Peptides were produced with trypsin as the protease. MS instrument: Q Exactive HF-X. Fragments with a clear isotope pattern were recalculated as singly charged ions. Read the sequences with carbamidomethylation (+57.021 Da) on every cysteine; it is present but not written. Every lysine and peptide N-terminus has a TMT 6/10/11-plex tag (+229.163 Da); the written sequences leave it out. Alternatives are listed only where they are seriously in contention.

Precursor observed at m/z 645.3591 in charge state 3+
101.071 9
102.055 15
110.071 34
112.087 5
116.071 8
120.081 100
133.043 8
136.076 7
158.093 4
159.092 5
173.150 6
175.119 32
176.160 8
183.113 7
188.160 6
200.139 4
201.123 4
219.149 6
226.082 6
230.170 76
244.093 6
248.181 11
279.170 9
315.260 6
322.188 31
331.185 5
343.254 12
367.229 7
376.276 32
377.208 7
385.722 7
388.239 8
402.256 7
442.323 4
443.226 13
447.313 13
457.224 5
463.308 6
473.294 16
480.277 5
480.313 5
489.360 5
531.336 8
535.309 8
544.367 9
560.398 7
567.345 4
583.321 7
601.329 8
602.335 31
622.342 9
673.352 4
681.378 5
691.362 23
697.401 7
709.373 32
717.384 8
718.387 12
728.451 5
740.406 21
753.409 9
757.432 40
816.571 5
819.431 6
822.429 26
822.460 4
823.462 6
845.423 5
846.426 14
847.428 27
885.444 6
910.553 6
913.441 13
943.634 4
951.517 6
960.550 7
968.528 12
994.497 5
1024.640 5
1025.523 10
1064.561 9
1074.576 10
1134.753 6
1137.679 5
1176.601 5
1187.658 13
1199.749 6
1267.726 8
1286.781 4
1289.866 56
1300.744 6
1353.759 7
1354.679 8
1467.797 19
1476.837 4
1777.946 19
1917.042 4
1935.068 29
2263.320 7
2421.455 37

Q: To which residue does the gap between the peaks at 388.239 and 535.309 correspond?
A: The difference is 147.070, which corresponds to phenylalanine (F), residue mass 147.068.

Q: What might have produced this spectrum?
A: SAFSSLQNIPESLRR - 99%

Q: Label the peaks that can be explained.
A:
m/z 175.12: y1+
m/z 531.34: y4+
m/z 757.43: y6+
m/z 388.24: b2+
m/z 535.31: b3+
m/z 622.34: b4+
m/z 709.37: b5+
m/z 822.46: b6+
m/z 1064.56: b8+
m/z 158.09: y1-NH3+
m/z 740.41: y6-NH3+
m/z 691.36: b5-H2O+
m/z 681.38: a5+
m/z 443.23: int SLQN
m/z 583.32: int PESLR
m/z 101.07: Q immonium
m/z 102.06: E immonium
m/z 112.09: R-NH3 immonium
m/z 120.08: F immonium
m/z 230.17: tag ion

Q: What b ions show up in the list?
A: b2, b3, b4, b5, b6 and b8.